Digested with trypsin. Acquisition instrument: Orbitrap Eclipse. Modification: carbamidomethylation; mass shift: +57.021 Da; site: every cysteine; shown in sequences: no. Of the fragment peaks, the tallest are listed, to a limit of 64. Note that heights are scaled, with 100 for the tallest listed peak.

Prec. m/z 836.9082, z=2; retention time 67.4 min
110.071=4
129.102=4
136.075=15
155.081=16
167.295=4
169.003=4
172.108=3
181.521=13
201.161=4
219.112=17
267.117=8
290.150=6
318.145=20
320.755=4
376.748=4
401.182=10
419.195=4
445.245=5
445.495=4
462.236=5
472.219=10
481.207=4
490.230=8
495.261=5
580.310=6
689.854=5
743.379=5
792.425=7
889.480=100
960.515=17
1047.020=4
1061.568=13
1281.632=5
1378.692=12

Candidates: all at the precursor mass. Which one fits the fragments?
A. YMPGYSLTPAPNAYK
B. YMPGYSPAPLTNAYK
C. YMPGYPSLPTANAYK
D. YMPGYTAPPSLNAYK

It's D: YMPGYTAPPSLNAYK. Count of matched b and y ions: 5 for A, 5 for B, 5 for C and 9 for D.

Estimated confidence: confident
Fragment ions: 129.10 y1-H2O; 136.08 immonium Y; 155.08 internal-PG; 267.12 a2; 318.15 internal-PGY; 419.20 internal-PGYT; 445.25 y8^2; 462.24 internal-LNAY; 490.23 internal-PGYTA; 495.26 y4; 580.31 internal-PPSLNA; 689.85 y13^2; 792.43 y7; 889.48 y8; 960.52 y9; 1061.57 y10; 1281.63 y12; 1378.69 y13